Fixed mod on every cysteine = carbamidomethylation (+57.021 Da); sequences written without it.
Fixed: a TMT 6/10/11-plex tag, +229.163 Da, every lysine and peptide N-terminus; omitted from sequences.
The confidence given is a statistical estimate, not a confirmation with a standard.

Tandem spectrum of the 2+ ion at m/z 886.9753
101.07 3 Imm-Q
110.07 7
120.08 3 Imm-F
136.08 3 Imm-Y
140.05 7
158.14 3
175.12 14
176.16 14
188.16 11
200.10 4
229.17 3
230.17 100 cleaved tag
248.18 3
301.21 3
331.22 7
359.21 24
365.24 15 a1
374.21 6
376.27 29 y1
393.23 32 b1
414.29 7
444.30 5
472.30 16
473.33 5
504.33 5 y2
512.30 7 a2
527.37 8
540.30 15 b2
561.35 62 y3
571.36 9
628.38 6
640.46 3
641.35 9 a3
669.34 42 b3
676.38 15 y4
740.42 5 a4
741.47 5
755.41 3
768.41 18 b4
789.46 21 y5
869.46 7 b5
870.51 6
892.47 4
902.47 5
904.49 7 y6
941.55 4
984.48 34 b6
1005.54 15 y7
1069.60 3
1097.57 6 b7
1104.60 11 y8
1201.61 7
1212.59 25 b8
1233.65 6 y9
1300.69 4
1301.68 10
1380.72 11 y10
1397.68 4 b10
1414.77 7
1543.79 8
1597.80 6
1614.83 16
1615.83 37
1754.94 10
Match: YFEVTDIDGQK (confidence 0.99)
Elemental formula: C75[13C]8H127N15[15N]2O25; Precursor error: -2.1 ppm; Backbone bonds with an ion: 10 of 10; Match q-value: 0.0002; Measured neutral mass: 1771.936 Da

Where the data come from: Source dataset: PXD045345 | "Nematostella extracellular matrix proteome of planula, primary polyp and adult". Sample source (organism): Nematostella vectensis. Conditions of this sample: material: decellularized mesoglea (extracellular matrix). The peptides result from digestion with trypsin. The instrument used was Q Exactive.